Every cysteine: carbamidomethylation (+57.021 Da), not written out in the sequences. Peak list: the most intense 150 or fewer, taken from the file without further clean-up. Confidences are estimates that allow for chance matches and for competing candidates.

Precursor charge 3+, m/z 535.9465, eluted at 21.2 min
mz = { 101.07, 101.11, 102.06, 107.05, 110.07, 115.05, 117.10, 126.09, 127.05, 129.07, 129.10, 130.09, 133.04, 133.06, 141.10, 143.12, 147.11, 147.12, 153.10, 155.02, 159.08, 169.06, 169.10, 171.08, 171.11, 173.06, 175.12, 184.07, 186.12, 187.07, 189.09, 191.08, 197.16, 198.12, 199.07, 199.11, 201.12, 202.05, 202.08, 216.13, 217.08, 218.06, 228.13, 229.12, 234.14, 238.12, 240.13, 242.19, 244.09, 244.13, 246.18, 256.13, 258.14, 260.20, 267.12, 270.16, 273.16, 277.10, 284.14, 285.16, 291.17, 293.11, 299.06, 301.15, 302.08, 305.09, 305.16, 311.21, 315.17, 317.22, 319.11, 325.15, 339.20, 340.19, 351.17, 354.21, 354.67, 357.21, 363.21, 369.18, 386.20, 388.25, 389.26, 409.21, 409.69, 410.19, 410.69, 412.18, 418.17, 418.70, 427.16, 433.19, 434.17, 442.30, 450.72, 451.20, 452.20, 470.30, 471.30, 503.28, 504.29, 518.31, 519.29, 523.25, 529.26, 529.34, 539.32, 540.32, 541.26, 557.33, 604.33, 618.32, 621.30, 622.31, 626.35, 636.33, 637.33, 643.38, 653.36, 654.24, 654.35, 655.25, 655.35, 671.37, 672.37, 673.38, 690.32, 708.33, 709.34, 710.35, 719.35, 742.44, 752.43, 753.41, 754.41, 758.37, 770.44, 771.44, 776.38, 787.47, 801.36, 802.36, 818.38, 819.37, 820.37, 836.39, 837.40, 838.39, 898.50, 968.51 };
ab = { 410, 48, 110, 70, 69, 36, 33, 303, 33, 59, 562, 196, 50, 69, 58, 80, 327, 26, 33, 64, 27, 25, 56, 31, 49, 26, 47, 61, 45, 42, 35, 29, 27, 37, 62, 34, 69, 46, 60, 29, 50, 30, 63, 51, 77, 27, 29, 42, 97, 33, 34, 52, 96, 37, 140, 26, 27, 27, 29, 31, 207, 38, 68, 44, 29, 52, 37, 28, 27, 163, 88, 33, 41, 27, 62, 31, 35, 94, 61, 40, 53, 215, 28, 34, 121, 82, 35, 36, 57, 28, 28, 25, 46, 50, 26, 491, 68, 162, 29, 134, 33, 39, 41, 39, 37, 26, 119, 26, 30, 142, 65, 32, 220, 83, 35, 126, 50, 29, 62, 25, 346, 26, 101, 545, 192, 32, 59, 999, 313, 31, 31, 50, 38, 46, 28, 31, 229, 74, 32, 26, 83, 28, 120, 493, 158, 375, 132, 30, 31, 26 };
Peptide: KLDLSNVQSK[+42.0106]CGSK
Assignment confidence: 90%
Calculated mass: 1604.8192 Da; Precursor mass error: -1.0 ppm; Intensity explained: 71%; Protein match: Microtubule-associated protein tau (MAPT, P10636); Residues: 598-611; Species: Homo sapiens; Measured neutral mass: 1604.818 Da
Annotation: 708.33 (y(6)), 129.10 (y(1)-H2O), 671.37 (b(6)), 819.37 (y(7)-NH3), 451.20 (y(4)), 101.07 (imm(Q)), 836.39 (y(7)), 654.35 (b(6)-NH3), 147.11 (y(1)), 709.34 (y(6) isotope), 126.09 (imm(K(ac)-NH3)), 770.44 (b(7)), 621.30 (y(5)), 291.17 (y(3)), 130.09 (y(1)-NH3), 672.37 (b(6) isotope), 470.30 (b(4)), 820.37 (y(7)-NH3 isotope), 557.33 (b(5)), 837.40 (y(7) isotope), 409.69 (y(7)-H2O^2), 818.38 (y(7)-H2O), 539.32 (b(5)-H2O), 655.35 (b(6)-NH3 isotope), 258.14 (internal SK[+42.0106]), 357.21 (b(3)), 622.31 (y(5) isotope), 410.19 (y(7)-H2O^2 isotope), 143.12 (imm(K(ac))), 234.14 (y(2)), 771.44 (b(7) isotope), 201.12 (internal LS), 452.20 (y(4) isotope), 228.13 (internal VQ), 653.36 (b(6)-H2O), 184.07 (internal SN-H2O), 202.08 (internal SN), 690.32 (y(6)-H2O), 418.17 (internal SK[+42.0106]C), 386.20 (internal QSK[+42.0106]), 305.09 (internal CGS), 229.12 (internal LD), 133.04 (imm(C(cam))), 442.30 (a(4)), 742.44 (a(7)), 101.11 (a(1)), 753.41 (b(7)-NH3), 434.17 (y(4)-NH3), 301.15 (internal SNV), 242.19 (b(2)), 339.20 (b(3)-H2O), 752.43 (b(7)-H2O), 354.67 (y(6)^2), 673.38 (b(6) 2nd isotope), 898.50 (b(8)), 218.06 (internal CG), 838.39 (y(7) 2nd isotope), 643.38 (a(6)), 471.30 (b(4) isotope), 240.13 (internal SK[+42.0106]-H2O), 216.13 (y(2)-H2O), 754.41 (b(7)-NH3 isotope), 418.70 (y(7)^2), 340.19 (b(3)-NH3), 315.17 (internal LSN), 273.16 (y(3)-H2O), 270.16 (b(5)-H2O^2), 529.34 (a(5)), 968.51 (b(9)-NH3), 540.32 (b(5)-H2O isotope), 433.19 (y(4)-H2O)

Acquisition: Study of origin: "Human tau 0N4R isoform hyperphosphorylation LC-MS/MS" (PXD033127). organism=Homo sapiens. The sample: material: recombinant tau 0N4R protein; genotype: wild type tau; treatment: PKA then SAPK4 phosphorylation. The proteins were cleaved with trypsin. Mass spectrometer: Q Exactive.